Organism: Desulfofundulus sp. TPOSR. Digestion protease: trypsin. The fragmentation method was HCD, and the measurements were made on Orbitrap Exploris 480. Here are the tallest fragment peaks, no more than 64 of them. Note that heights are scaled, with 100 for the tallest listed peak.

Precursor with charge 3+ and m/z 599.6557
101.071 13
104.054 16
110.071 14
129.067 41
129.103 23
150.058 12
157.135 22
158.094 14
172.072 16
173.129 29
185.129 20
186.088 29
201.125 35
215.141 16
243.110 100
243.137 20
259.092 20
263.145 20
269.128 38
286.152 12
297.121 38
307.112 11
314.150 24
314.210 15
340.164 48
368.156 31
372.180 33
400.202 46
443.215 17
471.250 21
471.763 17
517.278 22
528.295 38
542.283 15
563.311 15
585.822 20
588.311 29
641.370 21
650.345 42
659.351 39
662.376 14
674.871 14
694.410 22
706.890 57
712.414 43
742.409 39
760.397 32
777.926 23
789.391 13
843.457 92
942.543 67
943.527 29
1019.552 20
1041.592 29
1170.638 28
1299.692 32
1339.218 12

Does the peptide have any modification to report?
No.

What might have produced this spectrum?
  AGNAALEEVVMALKHLM (firm, 99%)

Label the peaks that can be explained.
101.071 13 a2
104.054 16 immonium M
110.071 14 immonium H
129.067 41 b2
129.103 23 unassigned
150.058 12 y1
157.135 22 AL-CO internal
158.094 14 NA-CO internal
172.072 16 GN internal
173.129 29 unassigned
185.129 20 AL internal
186.088 29 NA internal
201.125 35 unassigned
215.141 16 LE-CO internal
243.110 100 b3
243.137 20 LE internal
259.092 20 EE internal
263.145 20 y2
269.128 38 unassigned
286.152 12 a4
297.121 38 b4-NH3
307.112 11 unassigned
314.150 24 b4
314.210 15 unassigned
340.164 48 unassigned
368.156 31 b5-NH3
372.180 33 LEE internal
400.202 46 y3
443.215 17 ALEE internal
471.250 21 unassigned
471.763 17 y8++
517.278 22 unassigned
528.295 38 y4
542.283 15 unassigned
563.311 15 unassigned
585.822 20 y10++
588.311 29 unassigned
641.370 21 y5
650.345 42 y11++
659.351 39 unassigned
662.376 14 unassigned
674.871 14 unassigned
694.410 22 unassigned
706.890 57 y12++
712.414 43 y6
742.409 39 y13++
760.397 32 unassigned
777.926 23 y14++
789.391 13 unassigned
843.457 92 y7
942.543 67 y8
943.527 29 unassigned
1019.552 20 unassigned
1041.592 29 y9
1170.638 28 y10
1299.692 32 y11
1339.218 12 unassigned

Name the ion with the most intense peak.
At m/z 243.110: b3, corresponding to the first 3 residues (AGN), charge 1+.

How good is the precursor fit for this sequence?
The calculated m/z equals 599.6514; accordingly, the error equals +7.1 ppm.